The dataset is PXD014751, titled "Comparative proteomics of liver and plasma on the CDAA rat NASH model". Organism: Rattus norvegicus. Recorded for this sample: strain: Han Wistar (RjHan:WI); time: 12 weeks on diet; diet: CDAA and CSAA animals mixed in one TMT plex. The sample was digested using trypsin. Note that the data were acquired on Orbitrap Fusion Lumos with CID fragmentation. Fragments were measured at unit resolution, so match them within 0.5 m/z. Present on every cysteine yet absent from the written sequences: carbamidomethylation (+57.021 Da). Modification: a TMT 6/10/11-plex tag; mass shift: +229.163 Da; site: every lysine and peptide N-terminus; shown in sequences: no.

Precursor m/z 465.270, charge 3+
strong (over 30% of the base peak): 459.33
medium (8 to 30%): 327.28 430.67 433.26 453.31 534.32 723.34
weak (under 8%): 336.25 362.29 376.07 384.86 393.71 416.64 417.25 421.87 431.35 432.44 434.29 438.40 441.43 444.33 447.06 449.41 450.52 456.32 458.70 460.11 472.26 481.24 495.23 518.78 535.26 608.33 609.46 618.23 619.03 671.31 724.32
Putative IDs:
#1 QHLDHTGK 99%
Mods: only the fixed ones; Chemical formula: C55[13C]8H102N16[15N]2O17; Bond coverage: 5 of 7; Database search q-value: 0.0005; Protein's organism: Rattus norvegicus; Order not fixed by the main ion series: Q1-H2, G7-K8
Annotation: [(327.28, "y4-H2O(2+)"), (336.25, "y4(2+)"), (362.29, "b4(2+)"), (393.71, "y5(2+)"), (430.67, "b5(2+)"), (433.26, "y2"), (434.29, "y2 M+1"), (459.33, "precursor-H2O(3+)"), (481.24, "b6(2+)"), (495.23, "b2"), (534.32, "y3"), (535.26, "y3 M+1"), (608.33, "b3"), (723.34, "b4"), (724.32, "b4 M+1")]